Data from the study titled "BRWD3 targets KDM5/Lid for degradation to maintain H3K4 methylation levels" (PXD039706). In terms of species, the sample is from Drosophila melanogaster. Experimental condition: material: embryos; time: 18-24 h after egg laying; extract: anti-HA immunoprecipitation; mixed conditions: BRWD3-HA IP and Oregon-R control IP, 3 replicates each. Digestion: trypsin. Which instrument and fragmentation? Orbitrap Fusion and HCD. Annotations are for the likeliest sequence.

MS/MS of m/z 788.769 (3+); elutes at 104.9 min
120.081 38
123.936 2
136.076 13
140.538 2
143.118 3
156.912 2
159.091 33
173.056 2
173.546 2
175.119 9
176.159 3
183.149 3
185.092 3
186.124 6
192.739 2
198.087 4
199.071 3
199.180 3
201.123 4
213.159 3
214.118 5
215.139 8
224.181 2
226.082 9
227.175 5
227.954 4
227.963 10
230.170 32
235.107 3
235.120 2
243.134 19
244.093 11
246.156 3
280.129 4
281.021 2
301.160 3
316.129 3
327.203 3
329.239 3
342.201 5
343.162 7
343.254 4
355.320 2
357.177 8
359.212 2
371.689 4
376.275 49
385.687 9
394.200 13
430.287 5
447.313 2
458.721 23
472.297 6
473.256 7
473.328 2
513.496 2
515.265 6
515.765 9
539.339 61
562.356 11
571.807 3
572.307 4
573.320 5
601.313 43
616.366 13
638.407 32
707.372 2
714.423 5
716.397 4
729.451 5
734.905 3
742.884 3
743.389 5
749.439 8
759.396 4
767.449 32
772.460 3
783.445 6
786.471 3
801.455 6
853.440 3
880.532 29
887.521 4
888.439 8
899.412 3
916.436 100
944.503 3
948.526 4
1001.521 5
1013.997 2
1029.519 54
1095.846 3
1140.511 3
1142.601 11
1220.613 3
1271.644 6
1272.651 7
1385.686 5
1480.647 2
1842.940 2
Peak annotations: {"916.44": "b5", "539.34": "y2", "1029.52": "b6", "376.28": "y1", "601.31": "b3", "159.09": "immonium W", "638.41": "y3", "230.17": "whole tag", "767.45": "y4", "880.53": "y5", "243.13": "internal-EI", "136.08": "immonium Y", "1142.60": "b7", "244.09": "internal-EN", "226.08": "internal-EN-H2O", "888.44": "a5", "215.14": "internal-EI-CO", "357.18": "internal-IEN", "749.44": "y4-H2O", "343.16": "internal-ENV", "473.26": "b2", "1272.65": "b8 iso1", "186.12": "internal-NV-CO", "1271.64": "b8", "214.12": "internal-NV", "1385.69": "b9", "227.18": "internal-II", "1001.52": "a6", "573.32": "a3", "342.20": "internal-VIE", "199.18": "internal-II-CO", "213.16": "internal-VI", "327.20": "internal-NVI", "899.41": "b5-NH3", "316.13": "internal-WE", "359.21": "b1"}
Match: (+229.16)-ENQWEIIENVIEVYK(+229.16) (prob. 0.99)
Mods: a TMT 6/10/11-plex tag on the N-terminus and a TMT 6/10/11-plex tag on K15
Theoretical neutral mass: 2363.2779 Da
Bonds covered: 13 of 14
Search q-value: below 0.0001
Precursor neutral mass: 2363.285 Da